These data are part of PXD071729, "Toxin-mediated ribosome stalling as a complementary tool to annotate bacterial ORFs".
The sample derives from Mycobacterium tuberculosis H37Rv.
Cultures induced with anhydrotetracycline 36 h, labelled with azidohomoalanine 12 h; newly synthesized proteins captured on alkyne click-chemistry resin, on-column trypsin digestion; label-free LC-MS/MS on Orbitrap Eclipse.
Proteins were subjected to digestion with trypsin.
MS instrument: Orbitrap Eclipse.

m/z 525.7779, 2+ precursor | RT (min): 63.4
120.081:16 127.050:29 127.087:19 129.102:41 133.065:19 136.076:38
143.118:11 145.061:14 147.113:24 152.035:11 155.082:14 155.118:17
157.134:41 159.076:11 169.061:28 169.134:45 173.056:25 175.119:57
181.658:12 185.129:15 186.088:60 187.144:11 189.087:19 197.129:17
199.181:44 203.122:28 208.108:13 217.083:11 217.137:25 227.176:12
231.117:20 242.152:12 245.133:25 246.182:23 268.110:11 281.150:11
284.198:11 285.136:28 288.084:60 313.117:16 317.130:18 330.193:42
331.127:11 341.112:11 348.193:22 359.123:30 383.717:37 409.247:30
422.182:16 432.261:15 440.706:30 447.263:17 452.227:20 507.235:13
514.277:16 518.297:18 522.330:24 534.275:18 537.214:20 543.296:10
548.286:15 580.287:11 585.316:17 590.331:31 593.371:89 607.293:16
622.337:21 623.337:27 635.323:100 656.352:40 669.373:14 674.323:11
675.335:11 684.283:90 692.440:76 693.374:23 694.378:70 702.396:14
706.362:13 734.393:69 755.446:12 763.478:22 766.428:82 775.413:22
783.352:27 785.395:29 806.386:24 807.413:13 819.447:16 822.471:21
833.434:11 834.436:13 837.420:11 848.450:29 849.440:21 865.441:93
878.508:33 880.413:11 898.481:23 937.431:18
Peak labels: y1 (147.113), y2 (246.182), y3 (409.247), y4 (522.330), y5 (593.371), y6 (692.440), y7 (763.478), y8 (878.508), b2 (173.056), b3 (288.084), b4 (359.123), y1-H2O (129.102), b4-H2O (341.112), a2 (145.061), a4 (331.127), immonium Y (136.076)
Candidate peptides:
* GDDAVALYVK (0.99)
Modifications: none
Chemical formula: C47H75N11O16
Monoisotopic mass: 1049.5393 Da
Precursor error: +1.8 ppm
Share of listed intensity explained: 21%
Bonds covered: 8 of 9
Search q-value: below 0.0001
From protein: Possible penicillin-binding protein (Rv1730c, P71988)
Neutral mass: 1049.541 Da
Looks chimeric with: ILSTGGM[Oxidation]LEAAHTTR [z=3] - y1 (175.119), b2 (227.176), y4 (514.277), y5 (585.316), y6 (656.352), y7 (785.395), y8 (898.481)